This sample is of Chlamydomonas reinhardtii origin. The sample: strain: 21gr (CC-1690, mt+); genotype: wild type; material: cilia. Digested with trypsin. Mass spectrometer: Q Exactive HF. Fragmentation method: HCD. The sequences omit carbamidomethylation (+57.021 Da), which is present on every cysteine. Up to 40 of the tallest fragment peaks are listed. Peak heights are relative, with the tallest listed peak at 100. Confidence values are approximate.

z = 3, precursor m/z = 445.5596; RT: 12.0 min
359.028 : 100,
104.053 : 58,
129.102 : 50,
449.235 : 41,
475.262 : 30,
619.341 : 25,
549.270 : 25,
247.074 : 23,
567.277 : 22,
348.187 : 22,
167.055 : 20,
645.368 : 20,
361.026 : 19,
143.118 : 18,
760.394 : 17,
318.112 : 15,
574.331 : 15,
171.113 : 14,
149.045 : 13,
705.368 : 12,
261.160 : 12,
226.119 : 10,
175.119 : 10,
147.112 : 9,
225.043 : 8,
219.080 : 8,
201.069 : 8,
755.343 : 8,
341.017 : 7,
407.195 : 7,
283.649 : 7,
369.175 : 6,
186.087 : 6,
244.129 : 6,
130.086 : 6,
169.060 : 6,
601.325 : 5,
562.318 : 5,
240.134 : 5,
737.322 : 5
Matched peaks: 104.053 -> imm M | 129.102 -> y(1)-H2O | 449.235 -> y(4) | 619.341 -> y(6) | 567.277 -> b(5)-H2O | 348.187 -> y(3) | 147.112 -> y(1) | 755.343 -> b(7)-H2O | 369.175 -> b(3)-H2O | 244.129 -> y(2)-NH3 | 130.086 -> y(1)-NH3 | 601.325 -> y(6)-H2O | 562.318 -> y(5)
Likeliest peptide: EEKPTMGLTSNK
Est. probability: 99%
Precursor mass error: +1.6 ppm